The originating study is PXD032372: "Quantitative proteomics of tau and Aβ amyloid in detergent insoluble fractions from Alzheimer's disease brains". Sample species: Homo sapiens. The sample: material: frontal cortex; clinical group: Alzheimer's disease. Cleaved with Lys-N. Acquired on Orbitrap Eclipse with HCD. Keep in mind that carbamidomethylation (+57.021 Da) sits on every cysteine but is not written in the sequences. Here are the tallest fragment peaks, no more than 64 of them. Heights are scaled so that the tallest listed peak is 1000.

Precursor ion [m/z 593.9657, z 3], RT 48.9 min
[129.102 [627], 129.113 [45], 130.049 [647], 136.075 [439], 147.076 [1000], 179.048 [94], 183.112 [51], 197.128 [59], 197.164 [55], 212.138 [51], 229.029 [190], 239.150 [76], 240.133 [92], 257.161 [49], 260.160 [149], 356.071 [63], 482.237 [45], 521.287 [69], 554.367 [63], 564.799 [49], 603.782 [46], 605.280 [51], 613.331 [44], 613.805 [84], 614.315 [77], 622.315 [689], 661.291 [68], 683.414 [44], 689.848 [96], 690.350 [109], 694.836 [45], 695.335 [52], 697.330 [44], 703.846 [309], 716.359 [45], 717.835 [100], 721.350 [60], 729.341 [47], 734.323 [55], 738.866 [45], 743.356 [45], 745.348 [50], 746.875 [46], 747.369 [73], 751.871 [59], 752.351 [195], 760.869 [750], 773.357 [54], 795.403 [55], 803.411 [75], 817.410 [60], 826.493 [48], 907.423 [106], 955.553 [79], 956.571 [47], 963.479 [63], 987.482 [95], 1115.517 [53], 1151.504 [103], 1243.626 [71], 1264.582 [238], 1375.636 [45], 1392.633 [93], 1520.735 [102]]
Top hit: KQLEDGRTLSDYNIQ [very strong, 99%]
Calculated monoisotopic mass: 1778.8799 Da; Bond coverage: 8 of 14; Observed mass: 1778.875 Da; Order not fixed by the main ion series: K1-Q2, L3-D5, G6-L9
Fragment annotation: 147.08 is y1 +Q, 260.16 is y2 +I, 257.16 is b2 +KQ, 614.32 is b5 +LED, 521.29 is b9^2, 564.80 is b10^2 +S, 1243.63 is b11 +D, 622.32 is b11^2, 703.85 is b12^2 +Y, 1520.74 is b13 +N, 760.87 is b13^2, 817.41 is b14^2 +I, 130.05 is y1-NH3, 1264.58 is y11-NH3, 1392.63 is y12-H2O, 239.15 is b2-H2O, 240.13 is b2-NH3, 613.81 is b11-NH3^2, 694.84 is b12-H2O^2, 695.34 is b12-NH3^2, 751.87 is b13-H2O^2, 752.35 is b13-NH3^2, 129.11 is R immonium, 136.08 is Y immonium